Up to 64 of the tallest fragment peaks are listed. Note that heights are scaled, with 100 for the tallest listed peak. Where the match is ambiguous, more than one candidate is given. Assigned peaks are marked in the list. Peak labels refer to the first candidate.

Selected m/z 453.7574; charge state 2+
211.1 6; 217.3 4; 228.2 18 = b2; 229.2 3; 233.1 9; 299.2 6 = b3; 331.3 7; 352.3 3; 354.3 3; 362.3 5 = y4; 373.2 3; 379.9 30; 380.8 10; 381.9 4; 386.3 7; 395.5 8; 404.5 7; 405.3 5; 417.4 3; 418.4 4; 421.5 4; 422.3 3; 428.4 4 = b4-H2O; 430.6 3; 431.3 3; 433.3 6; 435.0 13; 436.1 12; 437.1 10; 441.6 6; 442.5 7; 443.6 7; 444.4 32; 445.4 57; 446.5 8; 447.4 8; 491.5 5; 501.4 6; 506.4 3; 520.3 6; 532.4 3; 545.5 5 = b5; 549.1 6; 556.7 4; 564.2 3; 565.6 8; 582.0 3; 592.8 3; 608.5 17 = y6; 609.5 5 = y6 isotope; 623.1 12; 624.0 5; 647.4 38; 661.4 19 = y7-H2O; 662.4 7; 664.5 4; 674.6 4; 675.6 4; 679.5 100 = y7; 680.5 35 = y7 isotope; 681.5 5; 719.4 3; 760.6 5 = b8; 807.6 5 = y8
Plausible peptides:
1. VQAFVASGK (0.99)
Chemical formula: C41H67N11O12
Precursor error: +3.5 ppm
Intensity explained: 34%
Order taken from the database: F4-V5, A6-G8

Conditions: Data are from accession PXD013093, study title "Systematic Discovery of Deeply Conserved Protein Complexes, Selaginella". The sample material stems from Selaginella moellendorffii. Sample details: run type: fraction series; material: green tissue; extract: native protein extract, size exclusion chromatography; fraction: SEC fraction 03. The peptides come from proteins digested with trypsin. The instrument used was Orbitrap Fusion Lumos. MS2 resolution: low (0.5 m/z tolerance).